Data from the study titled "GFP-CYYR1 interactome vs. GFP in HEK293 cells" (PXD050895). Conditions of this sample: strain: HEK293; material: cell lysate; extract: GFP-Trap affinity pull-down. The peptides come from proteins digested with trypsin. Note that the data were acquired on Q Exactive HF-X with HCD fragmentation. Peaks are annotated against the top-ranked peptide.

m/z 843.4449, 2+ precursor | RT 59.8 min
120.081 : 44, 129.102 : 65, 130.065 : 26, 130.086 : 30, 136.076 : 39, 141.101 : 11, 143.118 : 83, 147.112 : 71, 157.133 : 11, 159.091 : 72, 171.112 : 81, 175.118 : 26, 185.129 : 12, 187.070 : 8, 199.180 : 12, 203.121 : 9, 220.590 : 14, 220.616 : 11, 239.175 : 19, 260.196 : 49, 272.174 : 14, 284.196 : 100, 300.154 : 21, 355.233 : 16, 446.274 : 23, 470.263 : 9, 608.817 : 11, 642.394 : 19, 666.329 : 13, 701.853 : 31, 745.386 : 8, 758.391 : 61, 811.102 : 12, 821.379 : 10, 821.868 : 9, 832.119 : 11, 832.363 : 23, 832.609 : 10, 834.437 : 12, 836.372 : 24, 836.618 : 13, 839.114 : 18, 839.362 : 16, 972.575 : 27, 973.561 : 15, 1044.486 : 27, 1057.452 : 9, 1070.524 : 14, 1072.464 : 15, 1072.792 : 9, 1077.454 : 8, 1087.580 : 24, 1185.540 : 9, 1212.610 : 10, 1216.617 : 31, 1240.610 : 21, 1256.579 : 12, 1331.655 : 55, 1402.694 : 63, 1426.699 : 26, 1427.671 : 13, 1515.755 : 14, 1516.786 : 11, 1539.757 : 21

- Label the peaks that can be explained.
  129.102,y(1)-H2O
130.086,y(1)-NH3
143.118,a(2)
147.112,y(1)
157.133,internal LA-CO
159.091,immonium W
171.112,b(2)
185.129,internal LA
187.070,internal AD
260.196,y(2)
284.196,b(3)
300.154,internal LAD
355.233,b(4)
446.274,y(3)
470.263,b(5)
608.817,y(10)++
642.394,y(5)
666.329,y(11)++
701.853,y(12)++
758.391,y(13)++
834.437,precursor-H2O++
1044.486,b(10)
1087.580,y(9)
1212.610,a(12)
1216.617,y(10)
1240.610,b(12)
1331.655,y(11)
1402.694,y(12)
1426.699,b(13)
1515.755,y(13)
1539.757,b(14)

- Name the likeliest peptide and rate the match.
  1. GILADEDSSRPVWLK, 99%

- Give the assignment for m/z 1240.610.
  You are looking at b(12) at m/z 1240.610, which corresponds to the first 12 residues (GILADEDSSRPV), charge 1+.